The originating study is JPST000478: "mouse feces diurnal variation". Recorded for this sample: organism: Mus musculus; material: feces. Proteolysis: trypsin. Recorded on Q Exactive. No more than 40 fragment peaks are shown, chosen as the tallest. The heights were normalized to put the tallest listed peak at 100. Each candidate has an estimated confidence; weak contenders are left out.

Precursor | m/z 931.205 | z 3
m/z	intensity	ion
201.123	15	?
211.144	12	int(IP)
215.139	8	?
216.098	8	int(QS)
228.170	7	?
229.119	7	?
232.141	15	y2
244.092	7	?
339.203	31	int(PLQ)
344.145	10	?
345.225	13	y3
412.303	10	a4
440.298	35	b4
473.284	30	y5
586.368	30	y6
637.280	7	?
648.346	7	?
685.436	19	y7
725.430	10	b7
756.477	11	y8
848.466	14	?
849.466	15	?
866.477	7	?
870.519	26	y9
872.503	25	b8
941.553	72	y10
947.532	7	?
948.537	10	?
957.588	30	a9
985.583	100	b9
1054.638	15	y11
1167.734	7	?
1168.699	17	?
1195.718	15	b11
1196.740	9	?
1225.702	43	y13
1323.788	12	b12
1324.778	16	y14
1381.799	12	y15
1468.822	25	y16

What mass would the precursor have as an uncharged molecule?
With 1.00728 as the proton mass, (m/z − 1.00728) × 3 = 2790.593 Da.

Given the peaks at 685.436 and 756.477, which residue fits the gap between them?
The step is 71.041; alanine (A) has residue mass 71.037 and matches it.

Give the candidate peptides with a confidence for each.
- RGIIPSTFLPLQSGVGNIANAVLGALGR (confidence 0.99)

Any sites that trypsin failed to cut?
Yes: after R1 (1 in all).